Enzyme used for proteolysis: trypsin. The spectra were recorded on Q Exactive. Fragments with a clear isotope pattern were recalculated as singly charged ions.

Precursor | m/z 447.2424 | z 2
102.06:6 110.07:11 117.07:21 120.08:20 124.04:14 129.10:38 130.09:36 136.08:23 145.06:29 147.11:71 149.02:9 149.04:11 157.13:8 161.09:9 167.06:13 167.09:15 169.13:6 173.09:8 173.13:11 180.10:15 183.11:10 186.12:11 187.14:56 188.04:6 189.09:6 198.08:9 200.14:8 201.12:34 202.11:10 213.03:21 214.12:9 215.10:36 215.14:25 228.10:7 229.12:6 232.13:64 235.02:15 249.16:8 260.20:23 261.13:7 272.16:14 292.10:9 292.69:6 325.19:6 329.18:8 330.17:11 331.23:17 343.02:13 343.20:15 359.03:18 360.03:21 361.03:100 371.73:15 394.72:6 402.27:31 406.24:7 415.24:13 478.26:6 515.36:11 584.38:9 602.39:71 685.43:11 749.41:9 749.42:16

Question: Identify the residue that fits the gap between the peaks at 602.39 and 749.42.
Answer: The peaks are 147.03 apart, matching methionine (M) with oxidation with residue mass 147.04.

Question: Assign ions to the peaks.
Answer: 147.11 -> y1+ +K, 260.20 -> y2+ +L, 331.23 -> y3+ +A, 402.27 -> y4+ +A, 515.36 -> y5+ +L, 602.39 -> y6+ +S, 749.42 -> y7+ +M[Oxidation], 145.06 -> b2+ +SG, 292.10 -> b3+ +M[Oxidation], 129.10 -> y1-H2O+, 130.09 -> y1-NH3+, 584.38 -> y6-H2O+, 292.69 -> y6-H2O++, 685.43 -> y7-CH4SO+, 394.72 -> y8-H2O++, 228.10 -> b3-CH4SO+, 117.07 -> a2+, 415.24 -> prec-CH4SO++, 272.16 -> internal SLA, 343.20 -> internal SLAA

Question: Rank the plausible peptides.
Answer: SGM[Oxidation]SLAALK
Certainty: 99%